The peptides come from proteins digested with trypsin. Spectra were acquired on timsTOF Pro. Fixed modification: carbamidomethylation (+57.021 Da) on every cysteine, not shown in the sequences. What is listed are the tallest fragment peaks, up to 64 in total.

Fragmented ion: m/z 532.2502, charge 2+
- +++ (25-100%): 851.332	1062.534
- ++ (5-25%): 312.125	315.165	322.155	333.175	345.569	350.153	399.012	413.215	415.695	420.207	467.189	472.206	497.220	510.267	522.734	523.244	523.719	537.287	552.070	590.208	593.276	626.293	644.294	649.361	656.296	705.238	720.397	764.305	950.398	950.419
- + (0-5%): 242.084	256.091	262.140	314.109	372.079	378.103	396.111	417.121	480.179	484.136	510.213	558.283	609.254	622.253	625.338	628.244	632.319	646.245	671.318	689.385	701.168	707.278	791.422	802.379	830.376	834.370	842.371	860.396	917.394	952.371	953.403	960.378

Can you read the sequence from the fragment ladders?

A precursor at m/z 532.2502 with charge 2+ means a neutral mass of 1062.486 Da.

y ladder from the C-terminus, baseline water + proton = 19.018:
y2 262.140: +243.122 = a gap, perhaps D + K, or R + S
y3 333.175: +71.035 = A
y4 420.207: +87.032 = S
y? 707.278: +287.071 = a stretch of undetermined residues
y? 764.305: +57.027 = G
y? 851.332: +87.027 = S
y? 950.398: +99.066 = V
Difference between MH+ and the last y ion: 113.10 = L/I

b series, N-terminal residue first, counted from a proton (1.007):
b? 644.294: +643.287 = a stretch of undetermined residues
b? 917.394: +273.100 = a gap, perhaps C(+57.02) + L/I, or S + W
From the last b ion up to MH+ less water: 128.09 = K

From b 917.394, y 262.140 and the neutral mass: 115.03 = D

Together the steps give LVSG{287.071}SADK, with each open stretch written as its mass. Leu and Ile weigh the same, so both are written L.

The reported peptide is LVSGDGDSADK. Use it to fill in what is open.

DGD weighs 287.075, for the gap of 287.071.
Whole peptide: calculated 1062.483 Da, measured 1062.486.

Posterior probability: 99%
Explained peaks: y9 (851.332) | y8 (764.305) | b7 (644.294) | y3 (333.175) | y4 (420.207) | y10 (950.398) | y10-17^2+ (467.189) | p-18^2+ (523.244) | y3-18 (315.165) | y7 (707.278) | b10 (917.394) | y2 (262.140)